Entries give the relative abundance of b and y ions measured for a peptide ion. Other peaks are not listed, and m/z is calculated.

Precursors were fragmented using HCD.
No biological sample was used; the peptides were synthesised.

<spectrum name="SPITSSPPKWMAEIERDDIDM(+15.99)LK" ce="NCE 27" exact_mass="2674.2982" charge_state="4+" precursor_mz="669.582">
<mass_to_charge>147.113 185.092 260.197 298.176 399.224 407.232 486.256 511.253 541.287 594.280 632.316 635.343 670.341 696.837 701.680 730.690 732.356 759.701 793.384 797.876 831.078 863.429 890.916 1003.490 1052.016</mass_to_charge>
<height>0.050 0.210 0.017 0.100 0.083 0.013 0.015 0.013 0.016 0.016 0.056 0.024 1.000 0.023 0.308 0.113 0.146 0.257 0.667 0.094 0.443 0.058 0.164 0.053 0.018</height>
<label>"y1" "b2" "y2" "b3" "b4" "y3" "b5" "y8++" "b10++" "y14+++" "y10++" "y5" "b7" "y11++" "y17+++" "y18+++" "y12++" "y19+++" "y20+++" "y13++" "y21+++" "y22+++" "y14++" "y16++" "y17++"</label>
</spectrum>

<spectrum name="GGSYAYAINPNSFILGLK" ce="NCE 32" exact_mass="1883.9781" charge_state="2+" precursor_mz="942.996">
<mass_to_charge>147.113 202.082 317.218 365.146 430.302 436.183 543.386 599.246 670.283 690.455 777.487 988.583 1102.625 1215.710 1286.747 1449.810 1520.847</mass_to_charge>
<height>0.176 0.076 0.183 0.040 0.314 0.211 0.146 0.057 0.141 0.108 0.114 1.000 0.698 0.415 0.433 0.273 0.064</height>
<label>"y1" "b3" "y3" "b4" "y4" "b5" "y5" "b6" "b7" "y6" "y7" "y9" "y10" "y11" "y12" "y13" "y14"</label>
</spectrum>

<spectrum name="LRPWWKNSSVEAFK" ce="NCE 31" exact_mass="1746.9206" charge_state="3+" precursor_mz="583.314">
<mass_to_charge>147.113 270.192 294.181 365.218 434.253 441.222 491.275 494.261 505.269 534.791 553.325 578.307 593.329 598.309 680.361 692.362 727.881 739.404 739.875 767.393 801.415 867.499 881.436 1009.531</mass_to_charge>
<height>0.524 0.453 0.232 0.209 0.089 0.037 0.291 0.183 0.182 0.062 0.437 0.248 0.153 0.129 0.292 0.122 0.139 1.000 0.194 0.579 0.114 0.312 0.958 0.095</height>
<label>"y1" "b2" "y2" "y3" "b6++" "y8++" "b7++" "y4" "y9++" "b8++" "b4" "b9++" "y5" "y10++" "y6" "b11++" "b12++" "b5" "y12++" "y7" "b13++" "b6" "y8" "y9"</label>
</spectrum>

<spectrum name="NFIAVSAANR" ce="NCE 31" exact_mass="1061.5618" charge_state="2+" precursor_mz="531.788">
<mass_to_charge>175.119 262.119 289.162 309.172 360.199 375.203 431.236 446.240 518.268 545.308 617.337 688.374 801.458 948.526</mass_to_charge>
<height>0.032 0.430 0.015 0.006 0.040 0.332 0.081 0.073 0.378 0.010 0.364 1.000 0.591 0.004</height>
<label>"y1" "b2" "y2" "y6++" "y3" "b3" "y4" "b4" "y5" "b5" "y6" "y7" "y8" "y9"</label>
</spectrum>

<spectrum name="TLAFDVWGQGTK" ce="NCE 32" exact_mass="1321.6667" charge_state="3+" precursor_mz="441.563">
<mass_to_charge>147.113 215.139 286.176 305.182 433.245 490.262 548.271 647.340 676.341 890.437 890.441</mass_to_charge>
<height>0.397 1.000 0.376 0.073 0.047 0.260 0.302 0.048 0.079 0.068 0.068</height>
<label>"y1" "b2" "b3" "y3" "b4" "y5" "b5" "b6" "y6" "y8" "b8"</label>
</spectrum>

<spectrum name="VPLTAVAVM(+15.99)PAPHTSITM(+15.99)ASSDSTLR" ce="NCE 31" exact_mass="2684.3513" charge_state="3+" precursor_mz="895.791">
<mass_to_charge>175.119 197.128 288.203 310.213 389.251 411.260 476.283 482.297 581.366 591.310 652.403 678.342 701.382 751.471 765.374 810.388 836.411 894.433 898.507 967.951 983.446 1017.485 1053.004 1084.494 1102.538 1138.057 1188.580 1284.610 1385.658 1619.769 1787.859</mass_to_charge>
<height>0.224 1.000 0.045 0.288 0.041 0.296 0.421 0.685 0.206 0.072 0.297 0.065 0.040 0.145 0.146 0.380 0.161 0.508 0.054 0.136 0.080 0.103 0.241 0.195 0.163 0.073 0.119 0.122 0.120 0.179 0.075</height>
<label>"y1" "b2" "y2" "b3" "y3" "b4" "y4" "b5" "b6" "y5" "b7" "y6" "b14++" "b8" "y7" "y15++" "y8" "y17++" "b9" "y18++" "y9" "y19++" "y20++" "y10" "y21++" "y22++" "y23++" "y12" "y13" "y15" "y17"</label>
</spectrum>

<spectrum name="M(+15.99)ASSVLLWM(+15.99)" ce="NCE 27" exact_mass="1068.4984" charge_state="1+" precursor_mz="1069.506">
<mass_to_charge>166.053 219.080 306.112 352.133 393.144 465.217 492.212 578.301 605.296 677.369 718.380 764.401 851.433 904.460</mass_to_charge>
<height>0.129 0.276 0.229 1.000 0.100 0.471 0.448 0.637 0.966 0.085 0.673 0.047 0.034 0.287</height>
<label>"y1" "b2" "b3" "y2" "b4" "y3" "b5" "y4" "b6" "y5" "b7" "y6" "y7" "b8"</label>
</spectrum>